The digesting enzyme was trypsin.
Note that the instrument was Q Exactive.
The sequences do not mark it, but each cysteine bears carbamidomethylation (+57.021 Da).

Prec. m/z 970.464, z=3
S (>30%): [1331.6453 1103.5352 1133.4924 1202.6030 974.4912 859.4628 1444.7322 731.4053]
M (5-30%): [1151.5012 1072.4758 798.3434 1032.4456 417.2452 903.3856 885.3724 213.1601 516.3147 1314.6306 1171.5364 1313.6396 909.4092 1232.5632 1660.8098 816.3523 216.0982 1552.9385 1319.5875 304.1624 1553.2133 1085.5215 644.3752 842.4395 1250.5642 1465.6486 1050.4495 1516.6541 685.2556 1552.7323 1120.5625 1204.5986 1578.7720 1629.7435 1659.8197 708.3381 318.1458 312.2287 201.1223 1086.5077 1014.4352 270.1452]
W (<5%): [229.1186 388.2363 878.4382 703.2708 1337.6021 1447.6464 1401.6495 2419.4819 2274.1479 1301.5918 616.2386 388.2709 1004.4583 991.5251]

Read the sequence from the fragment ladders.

Precursor record: m/z 970.464 | charge 3+ | neutral mass 2908.370 Da.

y ions, from the C-terminus, starting at water plus a proton (19.018):
y2 304.1624: +285.1446 = a mass that would fit E + R, or V + W
y3 417.2452: +113.0828 = L/I
y4 516.3147: +99.0695 = V
y5 644.3752: +128.0605 = Q
y6 731.4053: +87.0301 = S
y7 859.4628: +128.0575 = Q
y8 974.4912: +115.0284 = D
y9 1103.5352: +129.0440 = E
y10 1202.6030: +99.0678 = V
y11 1331.6453: +129.0423 = E
y12 1444.7322: +113.0869 = L/I
y14 1659.8197: +215.0875 = a mass that would fit N + T, or Q + S
End of the y ladder to MH+: 1249.56 = an unread stretch

With a proton (1.007) as the starting point, the b ladder from the N-terminus reads:
b ion 616.2386: +615.2313 = an unread stretch
b ion 703.2708: +87.0322 = S
b ion 816.3523: +113.0815 = L/I
b ion 903.3856: +87.0333 = S
b ion 1050.4495: +147.0639 = F
b ion 1151.5012: +101.0517 = T
b ion 1250.5642: +99.0630 = V
b ion 1337.6021: +87.0379 = S
b ion 1465.6486: +128.0465 = Q

These steps get as far as {615.2313}SLSFTVSQLEVEDQSQVL{285.1446}, leaving the gaps open. Any L could be I.

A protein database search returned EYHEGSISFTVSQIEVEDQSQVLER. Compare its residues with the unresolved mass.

Gap 615.2313 -> EYHEG (615.229)
Gap 285.1446 -> ER (285.144)
Calculated mass 2908.373 Da; observed 2908.370 Da.

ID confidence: near certain, 99%
Ions assigned:
y2	304.1624
y3	417.2452
y4	516.3147
y5	644.3752
y6	731.4053
y7	859.4628
y8	974.4912
y9	1103.5352
y10	1202.6030
y11	1331.6453
y12	1444.7322
y14	1659.8197
b5	616.2386
b6	703.2708
b7	816.3523
b8	903.3856
b9	1050.4495
b10	1151.5012
b11	1250.5642
b12	1337.6021
b13	1465.6486
y7-17	842.4395
y9-18	1085.5215
y9-17	1086.5077
y11-18	1313.6396
y11-17	1314.6306
b6-18	685.2556
b7-18	798.3434
b8-18	885.3724
b9-18	1032.4456
b11-18	1232.5632
b12-18	1319.5875
b13-18	1447.6464
internal SI	201.1223
internal VL	213.1601
internal SQ	216.0982
internal EV	229.1186
y14 M+1	1660.8098